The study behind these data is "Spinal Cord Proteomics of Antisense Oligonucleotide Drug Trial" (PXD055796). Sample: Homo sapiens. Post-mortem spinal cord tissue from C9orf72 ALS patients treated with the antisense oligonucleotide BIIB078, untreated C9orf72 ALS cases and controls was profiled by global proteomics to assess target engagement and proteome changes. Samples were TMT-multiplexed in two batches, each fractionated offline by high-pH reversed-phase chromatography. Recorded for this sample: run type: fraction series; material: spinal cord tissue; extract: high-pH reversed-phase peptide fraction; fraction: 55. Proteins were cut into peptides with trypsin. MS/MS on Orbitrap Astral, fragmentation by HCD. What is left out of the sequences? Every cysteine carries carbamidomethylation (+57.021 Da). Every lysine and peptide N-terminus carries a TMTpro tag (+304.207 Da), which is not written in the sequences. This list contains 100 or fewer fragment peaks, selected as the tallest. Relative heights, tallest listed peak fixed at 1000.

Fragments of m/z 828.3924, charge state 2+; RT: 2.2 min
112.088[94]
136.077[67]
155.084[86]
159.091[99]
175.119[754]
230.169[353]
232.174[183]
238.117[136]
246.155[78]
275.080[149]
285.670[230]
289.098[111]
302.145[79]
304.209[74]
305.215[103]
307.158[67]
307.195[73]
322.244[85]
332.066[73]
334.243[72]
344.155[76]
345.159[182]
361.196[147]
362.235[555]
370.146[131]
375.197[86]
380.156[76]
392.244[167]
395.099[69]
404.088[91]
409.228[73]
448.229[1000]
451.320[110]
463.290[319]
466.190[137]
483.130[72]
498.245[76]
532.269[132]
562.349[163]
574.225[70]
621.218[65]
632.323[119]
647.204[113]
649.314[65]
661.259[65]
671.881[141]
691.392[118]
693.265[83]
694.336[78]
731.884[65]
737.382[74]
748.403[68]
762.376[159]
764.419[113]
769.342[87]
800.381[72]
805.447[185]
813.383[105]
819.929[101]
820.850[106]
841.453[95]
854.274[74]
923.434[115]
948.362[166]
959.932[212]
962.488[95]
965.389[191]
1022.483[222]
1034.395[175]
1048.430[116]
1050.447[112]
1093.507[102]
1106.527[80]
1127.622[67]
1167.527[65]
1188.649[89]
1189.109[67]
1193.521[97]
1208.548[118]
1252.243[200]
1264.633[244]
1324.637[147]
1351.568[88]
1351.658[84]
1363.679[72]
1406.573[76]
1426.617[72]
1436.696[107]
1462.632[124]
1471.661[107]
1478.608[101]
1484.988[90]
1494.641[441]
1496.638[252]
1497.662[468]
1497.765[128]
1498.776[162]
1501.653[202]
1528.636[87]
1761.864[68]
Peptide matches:
#1 SAVENCQDSWR | firm, 99%
Modifications: only the fixed ones
Formula: C62[13C]7H107N19[15N]2O24S
Calculated monoisotopic mass: 1654.7694 Da
Backbone bonds with an ion: 9 of 10
Measured neutral mass: 1654.770 Da
Ions assigned: 159.091 = W immonium, 175.119 = y1, 305.215 = intact tag, 361.196 = y2, 392.244 = b1, 448.229 = y3, 463.290 = b2, 562.349 = b3, 691.392 = b4, 805.447 = b5, 948.362 = y7-NH3, 965.389 = y7, 1093.507 = b7, 1208.548 = b8